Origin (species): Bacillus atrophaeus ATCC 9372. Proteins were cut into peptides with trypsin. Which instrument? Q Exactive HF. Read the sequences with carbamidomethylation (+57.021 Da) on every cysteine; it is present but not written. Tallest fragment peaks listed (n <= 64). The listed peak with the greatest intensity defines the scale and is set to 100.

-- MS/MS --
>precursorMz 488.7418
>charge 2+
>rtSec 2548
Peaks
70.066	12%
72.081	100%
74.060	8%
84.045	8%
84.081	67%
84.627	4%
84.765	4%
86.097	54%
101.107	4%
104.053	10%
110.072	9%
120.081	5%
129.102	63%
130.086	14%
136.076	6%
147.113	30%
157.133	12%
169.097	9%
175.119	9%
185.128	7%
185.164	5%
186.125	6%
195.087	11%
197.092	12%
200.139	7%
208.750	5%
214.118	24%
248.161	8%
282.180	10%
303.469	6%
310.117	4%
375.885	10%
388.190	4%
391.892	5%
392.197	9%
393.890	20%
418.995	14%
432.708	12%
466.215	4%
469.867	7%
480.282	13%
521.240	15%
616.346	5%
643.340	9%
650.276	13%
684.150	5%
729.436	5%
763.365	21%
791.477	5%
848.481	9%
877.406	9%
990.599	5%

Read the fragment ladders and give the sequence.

Precursor record: m/z 488.7418 | charge 2+ | neutral mass 975.469 Da.

y series read C-terminus first; origin at water plus a proton (19.018):
y1 147.113: +128.095 = K
y3 392.197: +245.084 = a gap consistent with M + N
y4 521.240: +129.043 = E
y5 650.276: +129.036 = E
y6 763.365: +113.089 = L/I
y7 877.406: +114.041 = N
Last y ion to MH+: 99.07 = V

Sequence with mass gaps: VNLEE{245.084}K. Any L could be I.

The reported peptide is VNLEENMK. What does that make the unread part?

245.084 = NM (calculated 245.083)
Its calculated mass is 975.470 Da, and the precursor gives 975.469.

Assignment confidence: 0.99
Explained peaks: {"72.081": "V immonium", "84.081": "K-NH3 immonium", "129.102": "y1-H2O", "86.097": "L/I immonium", "147.113": "y1", "214.118": "b2", "763.365": "y6", "521.240": "y4", "130.086": "y1-NH3", "650.276": "y5", "197.092": "b2-NH3", "104.053": "M immonium", "877.406": "y7", "392.197": "y3", "84.045": "E-H2O immonium", "186.125": "a2", "101.107": "K immonium"}